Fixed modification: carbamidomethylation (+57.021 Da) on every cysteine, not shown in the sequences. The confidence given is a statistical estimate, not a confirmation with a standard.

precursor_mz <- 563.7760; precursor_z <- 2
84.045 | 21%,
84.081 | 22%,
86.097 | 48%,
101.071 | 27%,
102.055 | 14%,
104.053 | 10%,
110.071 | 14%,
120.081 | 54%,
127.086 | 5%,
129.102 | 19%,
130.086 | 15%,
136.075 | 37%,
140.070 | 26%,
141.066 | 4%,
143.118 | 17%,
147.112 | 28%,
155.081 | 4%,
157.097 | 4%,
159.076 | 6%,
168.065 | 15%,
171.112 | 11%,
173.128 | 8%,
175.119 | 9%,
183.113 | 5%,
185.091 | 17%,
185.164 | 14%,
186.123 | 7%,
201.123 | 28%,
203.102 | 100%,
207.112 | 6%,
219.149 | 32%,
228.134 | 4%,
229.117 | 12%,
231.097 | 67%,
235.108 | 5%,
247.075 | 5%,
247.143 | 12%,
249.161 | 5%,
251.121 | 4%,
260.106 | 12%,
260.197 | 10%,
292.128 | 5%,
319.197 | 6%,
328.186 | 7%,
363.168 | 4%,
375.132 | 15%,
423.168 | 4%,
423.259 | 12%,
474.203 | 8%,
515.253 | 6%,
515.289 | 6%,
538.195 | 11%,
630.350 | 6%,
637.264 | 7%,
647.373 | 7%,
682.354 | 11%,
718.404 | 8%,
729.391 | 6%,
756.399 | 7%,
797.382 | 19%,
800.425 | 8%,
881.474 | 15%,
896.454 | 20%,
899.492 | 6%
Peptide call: TEVDMQYIK
Confidence in the match: very strong
Modifications: none
Monoisotopic mass: 1125.5376 Da
Error: -0.1 ppm
Explained intensity: 54%
Bonds covered: 6 of 8
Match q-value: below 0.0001
Measured neutral mass: 1125.537 Da
Residues the ladder does not order: T1-E2, M5-Q6
Labelled peaks: {"84.045": "imm(E-H2O)", "84.081": "imm(K-NH3)", "86.097": "imm(L/I)", "101.071": "imm(Q)", "102.055": "imm(E)", "104.053": "imm(M)", "129.102": "y1-H2O", "130.086": "y1-NH3", "136.075": "imm(Y)", "147.112": "y1", "203.102": "a2", "231.097": "b2", "260.197": "y2", "375.132": "int DMQ", "423.168": "int MQY", "423.259": "y3", "474.203": "int VDMQ", "538.195": "int DMQY", "682.354": "y5", "797.382": "y6", "896.454": "y7"}

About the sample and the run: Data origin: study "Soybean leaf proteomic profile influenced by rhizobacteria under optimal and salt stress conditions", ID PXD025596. Species: Glycine max. Conditions of this sample: material: leaf; setting: growth chamber, vermiculite; time: 28 days after planting. Protein cleavage by trypsin. MS instrument: Q Exactive HF.